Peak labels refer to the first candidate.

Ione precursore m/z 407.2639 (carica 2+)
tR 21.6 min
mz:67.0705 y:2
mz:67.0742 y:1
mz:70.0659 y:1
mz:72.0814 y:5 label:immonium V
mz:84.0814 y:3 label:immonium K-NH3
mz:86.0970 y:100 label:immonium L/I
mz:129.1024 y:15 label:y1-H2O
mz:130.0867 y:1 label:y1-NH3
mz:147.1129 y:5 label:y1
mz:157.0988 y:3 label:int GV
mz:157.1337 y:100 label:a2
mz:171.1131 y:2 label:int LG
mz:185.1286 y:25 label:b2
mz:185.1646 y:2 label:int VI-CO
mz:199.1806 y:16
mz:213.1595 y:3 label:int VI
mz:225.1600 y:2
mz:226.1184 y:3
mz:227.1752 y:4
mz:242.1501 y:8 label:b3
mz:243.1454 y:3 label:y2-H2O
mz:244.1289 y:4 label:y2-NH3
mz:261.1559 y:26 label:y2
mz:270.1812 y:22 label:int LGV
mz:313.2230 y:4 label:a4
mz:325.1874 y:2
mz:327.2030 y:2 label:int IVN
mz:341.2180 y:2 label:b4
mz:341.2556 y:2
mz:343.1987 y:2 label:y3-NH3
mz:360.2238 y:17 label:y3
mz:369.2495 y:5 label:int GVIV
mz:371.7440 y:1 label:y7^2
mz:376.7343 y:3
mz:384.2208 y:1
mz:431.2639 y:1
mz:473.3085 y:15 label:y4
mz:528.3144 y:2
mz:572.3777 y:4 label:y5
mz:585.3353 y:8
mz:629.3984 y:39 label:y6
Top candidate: ALGVIVNK
Match probability: 0.99
PTMs: none
Elemental formula: C37H68N10O10
Monoisotopic mass: 812.5120 Da
Error: +1.5 ppm
Bond coverage: 7 of 7
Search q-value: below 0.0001
Precursor neutral mass: 812.513 Da
Stretches of unproven order: none

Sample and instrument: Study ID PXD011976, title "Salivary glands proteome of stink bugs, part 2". Material from Nezara viridula was analysed. Sample conditions: material: salivary glands; sex and stage: mature female; extract: soluble protein extract, trypsin digest. Proteolysis was carried out with trypsin. Instrument used: Q Exactive Plus.